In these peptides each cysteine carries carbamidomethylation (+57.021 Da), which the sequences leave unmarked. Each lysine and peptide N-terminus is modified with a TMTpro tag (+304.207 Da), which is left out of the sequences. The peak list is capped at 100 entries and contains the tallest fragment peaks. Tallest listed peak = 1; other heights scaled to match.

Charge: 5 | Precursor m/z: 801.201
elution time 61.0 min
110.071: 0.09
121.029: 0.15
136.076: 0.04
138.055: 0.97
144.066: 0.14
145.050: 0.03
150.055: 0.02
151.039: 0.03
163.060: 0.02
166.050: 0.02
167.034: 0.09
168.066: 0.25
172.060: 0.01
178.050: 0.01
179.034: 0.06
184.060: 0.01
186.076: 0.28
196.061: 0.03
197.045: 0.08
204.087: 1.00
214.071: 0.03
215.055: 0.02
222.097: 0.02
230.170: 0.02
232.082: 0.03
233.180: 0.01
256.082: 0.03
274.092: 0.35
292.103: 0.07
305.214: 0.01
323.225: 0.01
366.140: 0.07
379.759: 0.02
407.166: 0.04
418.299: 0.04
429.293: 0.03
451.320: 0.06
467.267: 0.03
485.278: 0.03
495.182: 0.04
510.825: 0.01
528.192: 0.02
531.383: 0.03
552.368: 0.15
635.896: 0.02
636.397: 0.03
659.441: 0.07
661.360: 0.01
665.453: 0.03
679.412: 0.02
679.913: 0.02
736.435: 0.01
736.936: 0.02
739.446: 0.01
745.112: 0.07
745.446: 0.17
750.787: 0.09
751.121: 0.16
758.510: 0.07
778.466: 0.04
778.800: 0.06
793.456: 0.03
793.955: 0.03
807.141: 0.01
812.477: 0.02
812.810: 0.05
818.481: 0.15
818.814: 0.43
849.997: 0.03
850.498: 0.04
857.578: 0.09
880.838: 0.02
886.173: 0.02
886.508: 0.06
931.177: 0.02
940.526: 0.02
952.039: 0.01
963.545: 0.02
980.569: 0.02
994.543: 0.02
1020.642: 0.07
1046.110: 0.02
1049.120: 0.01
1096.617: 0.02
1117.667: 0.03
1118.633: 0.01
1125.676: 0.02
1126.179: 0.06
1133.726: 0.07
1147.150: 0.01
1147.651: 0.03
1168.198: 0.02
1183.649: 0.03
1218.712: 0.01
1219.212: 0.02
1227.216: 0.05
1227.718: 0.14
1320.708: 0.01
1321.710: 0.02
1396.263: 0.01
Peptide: LLQVVYLHSNN(HexNAc4Hex4NeuAc1)ITK (prob. 90%)
Elemental formula: C158[13C]14H283N27[15N]4O75
Calculated monoisotopic mass: 4000.9635 Da
Share of listed intensity explained: 75%
Backbone bonds with an ion: 13 of 13
Source protein: Biglycan (BGN, P21810)
Protein positions: 301-314
Protein's organism: Homo sapiens
Observed mass: 4000.969 Da
Marked peaks: 110.071: imm(H) | 136.076: imm(Y) | 138.055: oxonium HexNAc fragment | 144.066: oxonium HexNAc fragment | 168.066: oxonium HexNAc-2H2O | 186.076: oxonium HexNAc-H2O | 204.087: oxonium HexNAc | 274.092: oxonium NeuAc-H2O | 292.103: oxonium NeuAc | 305.214: whole tag | 366.140: oxonium HexHexNAc | 418.299: b1+ | 451.320: y1+ | 528.192: oxonium Hex2HexNAc | 531.383: b2+ | 552.368: y2+ | 635.896: b8++ | 636.397: b8++ M+1 | 659.441: b3+ | 665.453: y3+ | 679.412: b9++ | 679.913: b9++ M+1 | 736.435: b10++ | 736.936: b10++ M+1 | 750.787: Y0+++ | 751.121: Y0+++ M+1 | 758.510: b4+ | 793.456: b11++ | 793.955: b11++ M+1 | 818.481: Y1+++ | 818.814: Y1+++ M+1 | 849.997: b12++ | 850.498: b12++ M+1 | 857.578: b5+ | 886.173: Y2+++ | 963.545: y6-NH3+ | 980.569: y6+ | 1020.642: b6+ | 1125.676: Y0++ | 1126.179: Y0++ M+1 | 1133.726: b7+ | 1227.216: Y1++ | 1227.718: Y1++ M+1

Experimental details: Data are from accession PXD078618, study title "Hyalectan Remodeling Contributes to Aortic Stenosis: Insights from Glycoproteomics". The analysed material came from Homo sapiens. Experimental condition: material: aortic valve leaflet; extract: guanidine HCl extract, glycopeptide enriched (HILIC-Z); multiplexed groups: control valve, noncalcified and calcified regions of diseased valve, pooled reference. Proteolysis: trypsin. Fragmentation by HCD; spectra measured on Orbitrap Ascend.